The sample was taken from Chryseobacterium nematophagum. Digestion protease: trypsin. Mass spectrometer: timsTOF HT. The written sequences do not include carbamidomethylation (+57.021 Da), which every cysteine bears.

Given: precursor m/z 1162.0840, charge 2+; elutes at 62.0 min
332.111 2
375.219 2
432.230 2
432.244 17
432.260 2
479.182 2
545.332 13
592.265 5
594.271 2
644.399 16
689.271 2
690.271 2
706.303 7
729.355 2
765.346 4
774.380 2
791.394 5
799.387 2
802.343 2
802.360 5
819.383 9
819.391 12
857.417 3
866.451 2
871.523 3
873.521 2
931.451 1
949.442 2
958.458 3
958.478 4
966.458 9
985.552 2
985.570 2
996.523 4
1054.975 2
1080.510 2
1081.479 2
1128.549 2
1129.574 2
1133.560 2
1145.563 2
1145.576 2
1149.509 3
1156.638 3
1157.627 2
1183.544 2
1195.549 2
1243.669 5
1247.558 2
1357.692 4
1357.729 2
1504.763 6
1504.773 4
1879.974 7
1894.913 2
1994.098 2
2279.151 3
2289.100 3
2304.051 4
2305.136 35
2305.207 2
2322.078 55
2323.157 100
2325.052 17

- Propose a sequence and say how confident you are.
  SDEIFNIFNSGNNGGIVIGDLK
Confidence: 0.99
Not ruled out: none

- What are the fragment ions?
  {"375.219": "y3+", "432.244": "y4+", "545.332": "y5+", "644.399": "y6+", "871.523": "y9+", "985.570": "y10+", "1156.638": "y12+", "1243.669": "y13+", "1357.692": "y14+", "1504.773": "y15+", "866.451": "y17++", "996.523": "y19++", "332.111": "b3+", "592.265": "b5+", "706.303": "b6+", "819.391": "b7+", "966.458": "b8+", "1080.510": "b9+", "689.271": "b6-NH3+", "802.360": "b7-NH3+", "949.442": "b8-NH3+", "1149.509": "b10-H2O+", "791.394": "a7+", "2323.157": "p+"}

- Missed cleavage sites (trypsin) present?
  No missed cleavages.

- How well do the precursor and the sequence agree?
  Against the calculated m/z of 1162.0819, the error is +1.8 ppm.

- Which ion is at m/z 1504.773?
  That peak, m/z 1504.773, is y15+: the last 15 residues (FNSGNNGGIVIGDLK), charge 1+.